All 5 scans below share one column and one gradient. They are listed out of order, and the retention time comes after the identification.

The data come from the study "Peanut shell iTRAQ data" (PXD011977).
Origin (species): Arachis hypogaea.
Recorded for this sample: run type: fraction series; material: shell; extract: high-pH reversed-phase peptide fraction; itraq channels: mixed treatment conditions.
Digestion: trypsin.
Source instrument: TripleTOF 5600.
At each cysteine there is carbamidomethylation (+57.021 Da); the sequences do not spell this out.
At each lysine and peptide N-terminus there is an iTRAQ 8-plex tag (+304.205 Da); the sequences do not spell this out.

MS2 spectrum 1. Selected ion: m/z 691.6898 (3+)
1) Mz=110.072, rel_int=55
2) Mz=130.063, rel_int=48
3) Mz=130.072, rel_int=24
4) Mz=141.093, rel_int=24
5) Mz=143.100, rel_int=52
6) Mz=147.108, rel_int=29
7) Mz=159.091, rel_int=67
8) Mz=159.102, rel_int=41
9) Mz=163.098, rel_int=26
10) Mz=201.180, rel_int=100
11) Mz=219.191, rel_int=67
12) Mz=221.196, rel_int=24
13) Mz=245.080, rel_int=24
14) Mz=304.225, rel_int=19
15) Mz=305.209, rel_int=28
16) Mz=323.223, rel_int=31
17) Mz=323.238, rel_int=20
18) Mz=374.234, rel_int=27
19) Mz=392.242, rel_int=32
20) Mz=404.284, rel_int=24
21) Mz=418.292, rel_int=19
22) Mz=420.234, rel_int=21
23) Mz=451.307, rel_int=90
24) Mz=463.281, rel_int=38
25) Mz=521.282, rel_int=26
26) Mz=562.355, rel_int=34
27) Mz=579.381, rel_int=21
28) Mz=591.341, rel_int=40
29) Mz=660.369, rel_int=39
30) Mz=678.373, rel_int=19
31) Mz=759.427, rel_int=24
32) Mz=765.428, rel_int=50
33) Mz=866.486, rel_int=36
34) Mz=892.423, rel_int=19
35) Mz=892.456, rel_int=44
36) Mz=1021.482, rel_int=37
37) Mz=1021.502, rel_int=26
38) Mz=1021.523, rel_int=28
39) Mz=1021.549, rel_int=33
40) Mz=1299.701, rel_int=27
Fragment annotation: imm. W (159.091) | y4 (765.428) | b6 (892.456) | b3 (591.341) | b4-18 (660.369) | b2 (463.281) | y5 (866.486) | y2-17 (562.355) | b1 (392.242) | tag ion (305.209) | b7 (1021.502) | b5-18 (759.427) | y2 (579.381) | b4 (678.373)
Hits:
1. SAQSVDEWTGEQK (confidence 99%)
tR = 13.9 min

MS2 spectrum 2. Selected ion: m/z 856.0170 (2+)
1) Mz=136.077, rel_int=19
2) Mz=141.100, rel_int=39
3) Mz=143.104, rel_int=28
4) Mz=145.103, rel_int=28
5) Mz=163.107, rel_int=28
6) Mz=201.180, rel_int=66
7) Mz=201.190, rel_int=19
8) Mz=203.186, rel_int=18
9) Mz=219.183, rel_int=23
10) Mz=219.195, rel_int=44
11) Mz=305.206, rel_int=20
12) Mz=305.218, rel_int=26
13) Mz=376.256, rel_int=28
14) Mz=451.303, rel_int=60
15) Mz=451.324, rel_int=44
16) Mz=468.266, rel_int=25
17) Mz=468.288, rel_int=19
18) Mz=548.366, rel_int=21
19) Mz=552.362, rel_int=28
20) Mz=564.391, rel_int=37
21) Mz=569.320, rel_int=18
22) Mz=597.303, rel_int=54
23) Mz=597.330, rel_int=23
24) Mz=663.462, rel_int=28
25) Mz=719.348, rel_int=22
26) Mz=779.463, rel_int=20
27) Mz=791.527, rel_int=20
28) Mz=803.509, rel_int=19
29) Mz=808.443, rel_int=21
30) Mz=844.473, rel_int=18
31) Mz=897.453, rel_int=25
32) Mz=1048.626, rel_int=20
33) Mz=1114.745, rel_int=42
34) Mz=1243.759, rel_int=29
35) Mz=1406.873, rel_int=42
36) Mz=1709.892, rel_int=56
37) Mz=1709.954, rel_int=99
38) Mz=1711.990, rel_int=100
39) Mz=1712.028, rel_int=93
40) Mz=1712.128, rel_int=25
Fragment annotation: y1 (451.324) | y8 (1114.745) | y2 (564.391) | y3 (663.462) | b2 (597.330) | y5 (791.527) | imm. Y (136.077) | a2 (569.320)
Hits:
1. YEPILGAVIK (confidence 98%)
tR = 32.9 min

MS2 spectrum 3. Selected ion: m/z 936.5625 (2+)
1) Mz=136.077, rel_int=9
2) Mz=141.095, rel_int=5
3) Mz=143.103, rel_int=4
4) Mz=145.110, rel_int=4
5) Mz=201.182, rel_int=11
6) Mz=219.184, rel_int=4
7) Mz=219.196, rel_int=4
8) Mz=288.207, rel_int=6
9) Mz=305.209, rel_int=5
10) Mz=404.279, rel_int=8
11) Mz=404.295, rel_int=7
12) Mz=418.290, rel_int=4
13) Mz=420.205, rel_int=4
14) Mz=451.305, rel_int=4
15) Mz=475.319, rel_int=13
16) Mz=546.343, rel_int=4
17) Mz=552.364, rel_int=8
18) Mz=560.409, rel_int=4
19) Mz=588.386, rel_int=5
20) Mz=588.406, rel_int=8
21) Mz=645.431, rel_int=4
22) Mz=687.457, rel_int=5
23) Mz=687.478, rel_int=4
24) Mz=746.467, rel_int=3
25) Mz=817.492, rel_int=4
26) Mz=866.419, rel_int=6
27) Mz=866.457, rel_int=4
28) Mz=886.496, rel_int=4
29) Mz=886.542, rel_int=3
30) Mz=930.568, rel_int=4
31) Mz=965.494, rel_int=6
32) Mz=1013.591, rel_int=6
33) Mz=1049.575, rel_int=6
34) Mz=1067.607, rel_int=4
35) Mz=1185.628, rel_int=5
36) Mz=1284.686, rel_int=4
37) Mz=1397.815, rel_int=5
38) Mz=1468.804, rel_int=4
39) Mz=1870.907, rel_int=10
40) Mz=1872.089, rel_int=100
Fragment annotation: b2 (475.319) | imm. Y (136.077) | b3 (588.406) | b1 (404.279) | y2 (552.364) | y7 (1013.591) | y9 (1185.628) | y11 (1397.815) | b4 (687.478) | a3 (560.409) | y10 (1284.686) | b7 (930.568) | y12 (1468.804)
Hits:
1. VALVGDAAGYVTK (confidence 99%)
tR = 33.7 min

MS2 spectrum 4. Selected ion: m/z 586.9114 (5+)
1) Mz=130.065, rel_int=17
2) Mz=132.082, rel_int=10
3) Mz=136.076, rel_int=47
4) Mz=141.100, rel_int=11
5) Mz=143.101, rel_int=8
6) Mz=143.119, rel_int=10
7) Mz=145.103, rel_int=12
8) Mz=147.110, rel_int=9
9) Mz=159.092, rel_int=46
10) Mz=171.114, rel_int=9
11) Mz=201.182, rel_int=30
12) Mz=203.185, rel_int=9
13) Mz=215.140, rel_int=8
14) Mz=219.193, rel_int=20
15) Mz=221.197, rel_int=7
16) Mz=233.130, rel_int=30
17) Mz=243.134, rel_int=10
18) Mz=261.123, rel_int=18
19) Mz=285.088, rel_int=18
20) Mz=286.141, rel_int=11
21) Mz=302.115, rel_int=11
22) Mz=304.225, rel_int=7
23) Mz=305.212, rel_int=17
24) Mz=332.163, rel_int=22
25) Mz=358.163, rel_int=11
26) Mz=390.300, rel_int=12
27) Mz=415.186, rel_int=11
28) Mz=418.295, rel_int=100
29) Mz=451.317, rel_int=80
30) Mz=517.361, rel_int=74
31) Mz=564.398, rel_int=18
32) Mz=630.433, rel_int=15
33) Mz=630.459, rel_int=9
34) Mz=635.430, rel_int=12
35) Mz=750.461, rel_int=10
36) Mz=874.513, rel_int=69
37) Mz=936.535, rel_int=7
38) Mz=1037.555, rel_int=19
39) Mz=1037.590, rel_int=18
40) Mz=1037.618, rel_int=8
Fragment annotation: b1 (418.295) | y1 (451.317) | b2 (517.361) | b5 (874.513) | imm. Y (136.076) | imm. W (159.092) | int YP (261.123) | b6 (1037.590) | y2 (564.398) | tag ion (305.212) | b3 (630.433) | a1 (390.300) | y3 (635.430) | y4 (750.461) | int IE (243.134) | y5 (936.535)
Hits:
1. LVIEDYPYAVDGLEIWDAIK (confidence 99%)
tR = 59.0 min

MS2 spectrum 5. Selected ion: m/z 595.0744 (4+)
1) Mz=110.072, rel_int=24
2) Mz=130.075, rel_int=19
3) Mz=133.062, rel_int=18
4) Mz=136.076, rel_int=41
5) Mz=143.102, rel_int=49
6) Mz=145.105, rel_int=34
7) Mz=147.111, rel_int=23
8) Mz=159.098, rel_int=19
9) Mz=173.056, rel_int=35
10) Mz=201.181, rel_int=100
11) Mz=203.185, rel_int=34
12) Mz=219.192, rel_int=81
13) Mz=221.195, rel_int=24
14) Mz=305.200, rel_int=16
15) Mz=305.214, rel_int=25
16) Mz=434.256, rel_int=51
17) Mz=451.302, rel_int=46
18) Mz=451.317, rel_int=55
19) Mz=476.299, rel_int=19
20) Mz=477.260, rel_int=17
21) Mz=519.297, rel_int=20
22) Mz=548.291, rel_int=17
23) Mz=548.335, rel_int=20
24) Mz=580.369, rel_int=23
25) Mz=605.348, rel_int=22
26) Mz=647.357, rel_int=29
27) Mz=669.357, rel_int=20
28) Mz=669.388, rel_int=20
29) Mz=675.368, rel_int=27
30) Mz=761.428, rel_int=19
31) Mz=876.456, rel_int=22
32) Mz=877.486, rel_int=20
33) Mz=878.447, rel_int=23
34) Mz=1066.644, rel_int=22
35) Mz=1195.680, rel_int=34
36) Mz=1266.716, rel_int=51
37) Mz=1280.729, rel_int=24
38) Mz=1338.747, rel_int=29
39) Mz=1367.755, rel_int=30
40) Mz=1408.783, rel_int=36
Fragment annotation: y1 (451.317) | b6 (1266.716) | b8 (1408.783) | b5 (1195.680) | y9-18^2+ (647.357) | tag ion (305.214) | y2 (580.369) | b4 (1066.644) | b7^2+ (669.388) | b9^2+ (761.428)
Hits:
1. AKEEEAAAIEFEK (confidence 99%)
tR = 18.2 min